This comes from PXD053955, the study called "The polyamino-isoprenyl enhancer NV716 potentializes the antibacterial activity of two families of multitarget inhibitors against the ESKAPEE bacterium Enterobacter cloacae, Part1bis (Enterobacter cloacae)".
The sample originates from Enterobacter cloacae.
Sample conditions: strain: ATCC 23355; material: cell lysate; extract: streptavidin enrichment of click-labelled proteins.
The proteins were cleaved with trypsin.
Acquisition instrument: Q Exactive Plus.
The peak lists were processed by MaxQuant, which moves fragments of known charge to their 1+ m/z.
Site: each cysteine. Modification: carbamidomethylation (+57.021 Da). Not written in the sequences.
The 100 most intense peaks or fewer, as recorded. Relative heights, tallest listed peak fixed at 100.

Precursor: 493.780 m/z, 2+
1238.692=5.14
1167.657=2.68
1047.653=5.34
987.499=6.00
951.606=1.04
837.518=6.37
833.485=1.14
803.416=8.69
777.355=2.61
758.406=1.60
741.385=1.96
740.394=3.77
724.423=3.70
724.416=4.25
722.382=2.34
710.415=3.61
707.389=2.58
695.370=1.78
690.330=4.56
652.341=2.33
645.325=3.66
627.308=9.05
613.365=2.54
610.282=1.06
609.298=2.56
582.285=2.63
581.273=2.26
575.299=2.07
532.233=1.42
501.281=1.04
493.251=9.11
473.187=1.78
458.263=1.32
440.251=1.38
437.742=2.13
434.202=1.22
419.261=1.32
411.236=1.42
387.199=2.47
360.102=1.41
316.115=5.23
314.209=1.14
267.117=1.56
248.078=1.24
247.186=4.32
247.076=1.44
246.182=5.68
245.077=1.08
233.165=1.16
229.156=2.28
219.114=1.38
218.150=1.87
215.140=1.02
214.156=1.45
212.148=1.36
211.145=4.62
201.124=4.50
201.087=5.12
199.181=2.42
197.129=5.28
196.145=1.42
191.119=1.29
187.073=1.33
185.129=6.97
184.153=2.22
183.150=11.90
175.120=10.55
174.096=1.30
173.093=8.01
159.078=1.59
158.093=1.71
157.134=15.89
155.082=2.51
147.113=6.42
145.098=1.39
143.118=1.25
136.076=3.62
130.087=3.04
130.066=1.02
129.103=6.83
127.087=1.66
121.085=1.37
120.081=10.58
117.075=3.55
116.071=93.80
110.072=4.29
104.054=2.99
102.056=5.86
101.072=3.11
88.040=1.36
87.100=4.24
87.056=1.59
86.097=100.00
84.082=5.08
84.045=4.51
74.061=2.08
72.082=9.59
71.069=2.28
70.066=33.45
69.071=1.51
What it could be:
* ATQGSSLLIP (near certain)
Modified residues: none
Backbone bonds with an ion: 5 of 9
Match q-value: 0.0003
Marked peaks: immonium P = 70.066; immonium P M+1 = 71.069; immonium T = 74.061; immonium Q-NH3 = 84.045; immonium L/I = 86.097; immonium L/I M+1 = 87.100; immonium Q = 101.072; y_1 = 116.071; y_1 M+1 = 117.075; a_2 = 145.098; b_2-H2O = 155.082; b_2 = 173.093; b_2 M+1 = 174.096; SL internal = 201.124; y_2-H2O = 211.145; y_2-H2O M+1 = 212.148; y_2 = 229.156; SLL internal = 314.209; b_6 = 532.233; b_7-H2O = 627.308; b_7 = 645.325; b_8-H2O = 740.394; b_8-NH3 = 741.385; b_8 = 758.406